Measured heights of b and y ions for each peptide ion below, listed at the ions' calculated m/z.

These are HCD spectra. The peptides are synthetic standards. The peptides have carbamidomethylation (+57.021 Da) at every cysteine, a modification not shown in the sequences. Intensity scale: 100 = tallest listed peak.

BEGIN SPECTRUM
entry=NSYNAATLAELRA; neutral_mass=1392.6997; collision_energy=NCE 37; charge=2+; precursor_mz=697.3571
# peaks
Mz: 202.08 intensity: 45 ion: b2
Mz: 246.16 intensity: 12 ion: y2
Mz: 359.24 intensity: 54 ion: y3
Mz: 365.15 intensity: 36 ion: b3
Mz: 479.19 intensity: 4 ion: b4
Mz: 488.28 intensity: 24 ion: y4
Mz: 550.23 intensity: 9 ion: b5
Mz: 559.32 intensity: 43 ion: y5
Mz: 672.40 intensity: 41 ion: y6
Mz: 773.45 intensity: 98 ion: y7
Mz: 844.49 intensity: 100 ion: y8
Mz: 915.53 intensity: 65 ion: y9
Mz: 1029.57 intensity: 84 ion: y10
Mz: 1192.63 intensity: 23 ion: y11
Mz: 1279.66 intensity: 2 ion: y12
END SPECTRUM

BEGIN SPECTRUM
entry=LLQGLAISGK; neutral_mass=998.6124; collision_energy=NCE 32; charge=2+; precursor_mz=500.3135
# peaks
Mz: 147.11 intensity: 34 ion: y1
Mz: 204.13 intensity: 9 ion: y2
Mz: 227.18 intensity: 35 ion: b2
Mz: 291.17 intensity: 38 ion: y3
Mz: 355.23 intensity: 9 ion: b3
Mz: 387.23 intensity: 8 ion: y8 2+
Mz: 404.25 intensity: 18 ion: y4
Mz: 412.26 intensity: 4 ion: b4
Mz: 443.77 intensity: 6 ion: y9 2+
Mz: 475.29 intensity: 18 ion: y5
Mz: 588.37 intensity: 7 ion: y6
Mz: 645.39 intensity: 62 ion: y7
Mz: 773.45 intensity: 100 ion: y8
Mz: 886.54 intensity: 11 ion: y9
END SPECTRUM

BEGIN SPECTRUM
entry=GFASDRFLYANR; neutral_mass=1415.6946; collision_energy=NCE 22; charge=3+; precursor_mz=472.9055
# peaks
Mz: 175.12 intensity: 1 ion: y1
Mz: 180.60 intensity: 1 ion: y3 2+
Mz: 205.10 intensity: 12 ion: b2
Mz: 262.13 intensity: 1 ion: y4 2+
Mz: 276.13 intensity: 2 ion: b3
Mz: 289.16 intensity: 1 ion: y2
Mz: 318.68 intensity: 1 ion: y5 2+
Mz: 360.20 intensity: 2 ion: y3
Mz: 363.17 intensity: 1 ion: b4
Mz: 391.19 intensity: 1 ion: b7 2+
Mz: 447.73 intensity: 1 ion: b8 2+
Mz: 470.26 intensity: 1 ion: y7 2+
Mz: 523.26 intensity: 7 ion: y4
Mz: 527.78 intensity: 3 ion: y8 2+
Mz: 529.26 intensity: 1 ion: b9 2+
Mz: 571.29 intensity: 29 ion: y9 2+
Mz: 606.81 intensity: 100 ion: y10 2+
Mz: 634.29 intensity: 1 ion: b6
Mz: 636.35 intensity: 1 ion: y5
Mz: 680.34 intensity: 1 ion: y11 2+
Mz: 781.36 intensity: 1 ion: b7
Mz: 783.41 intensity: 1 ion: y6
Mz: 894.45 intensity: 1 ion: b8
Mz: 1057.51 intensity: 1 ion: b9
END SPECTRUM

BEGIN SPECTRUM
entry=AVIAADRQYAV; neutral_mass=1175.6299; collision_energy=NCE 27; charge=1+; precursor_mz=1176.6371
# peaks
Mz: 355.23 intensity: 9 ion: b4
Mz: 636.35 intensity: 100 ion: y5
Mz: 697.40 intensity: 26 ion: b7
Mz: 988.52 intensity: 7 ion: b9
Mz: 1059.56 intensity: 15 ion: b10
END SPECTRUM

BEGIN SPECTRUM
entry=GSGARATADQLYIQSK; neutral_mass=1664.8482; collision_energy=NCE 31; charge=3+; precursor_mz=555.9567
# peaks
Mz: 145.06 intensity: 14 ion: b2
Mz: 147.11 intensity: 8 ion: y1
Mz: 202.08 intensity: 1 ion: b3
Mz: 215.11 intensity: 1 ion: b5 2+
Mz: 234.14 intensity: 29 ion: y2
Mz: 238.15 intensity: 1 ion: y4 2+
Mz: 273.12 intensity: 1 ion: b4
Mz: 301.16 intensity: 1 ion: b7 2+
Mz: 319.68 intensity: 6 ion: y5 2+
Mz: 336.67 intensity: 1 ion: b8 2+
Mz: 362.20 intensity: 34 ion: y3
Mz: 376.22 intensity: 2 ion: y6 2+
Mz: 394.19 intensity: 15 ion: b9 2+
Mz: 429.22 intensity: 5 ion: b5
Mz: 440.25 intensity: 2 ion: y7 2+
Mz: 458.22 intensity: 12 ion: b10 2+
Mz: 475.29 intensity: 55 ion: y4
Mz: 500.26 intensity: 5 ion: b6
Mz: 514.76 intensity: 6 ion: b11 2+
Mz: 583.81 intensity: 1 ion: y10 2+
Mz: 596.29 intensity: 1 ion: b12 2+
Mz: 601.31 intensity: 13 ion: b7
Mz: 619.32 intensity: 1 ion: y11 2+
Mz: 638.35 intensity: 100 ion: y5
Mz: 672.34 intensity: 21 ion: b8
Mz: 697.38 intensity: 1 ion: y12 2+
Mz: 732.89 intensity: 1 ion: y13 2+
Mz: 751.43 intensity: 32 ion: y6
Mz: 760.38 intensity: 1 ion: b15 2+
Mz: 761.40 intensity: 11 ion: y14 2+
Mz: 787.37 intensity: 44 ion: b9
Mz: 879.49 intensity: 4 ion: y7
Mz: 915.43 intensity: 46 ion: b10
Mz: 994.52 intensity: 2 ion: y8
Mz: 1028.51 intensity: 10 ion: b11
Mz: 1065.56 intensity: 1 ion: y9
Mz: 1191.58 intensity: 2 ion: b12
END SPECTRUM

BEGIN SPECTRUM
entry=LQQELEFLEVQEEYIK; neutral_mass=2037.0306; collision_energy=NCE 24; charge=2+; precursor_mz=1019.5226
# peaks
Mz: 147.11 intensity: 11 ion: y1
Mz: 242.15 intensity: 47 ion: b2
Mz: 260.20 intensity: 12 ion: y2
Mz: 370.21 intensity: 28 ion: b3
Mz: 423.26 intensity: 20 ion: y3
Mz: 499.25 intensity: 44 ion: b4
Mz: 552.30 intensity: 15 ion: y4
Mz: 612.34 intensity: 36 ion: b5
Mz: 681.35 intensity: 22 ion: y5
Mz: 741.38 intensity: 41 ion: b6
Mz: 809.40 intensity: 49 ion: y6
Mz: 888.45 intensity: 34 ion: b7
Mz: 898.95 intensity: 38 ion: y14 2+
Mz: 908.47 intensity: 54 ion: y7
Mz: 962.98 intensity: 7 ion: y15 2+
Mz: 1001.53 intensity: 32 ion: b8
Mz: 1037.52 intensity: 100 ion: y8
Mz: 1130.57 intensity: 20 ion: b9
Mz: 1150.60 intensity: 67 ion: y9
Mz: 1229.64 intensity: 14 ion: b10
Mz: 1297.67 intensity: 82 ion: y10
Mz: 1357.70 intensity: 3 ion: b11
Mz: 1426.71 intensity: 58 ion: y11
Mz: 1486.74 intensity: 2 ion: b12
Mz: 1539.79 intensity: 24 ion: y12
Mz: 1615.79 intensity: 2 ion: b13
Mz: 1668.84 intensity: 12 ion: y13
Mz: 1778.85 intensity: 2 ion: b14
Mz: 1796.90 intensity: 9 ion: y14
END SPECTRUM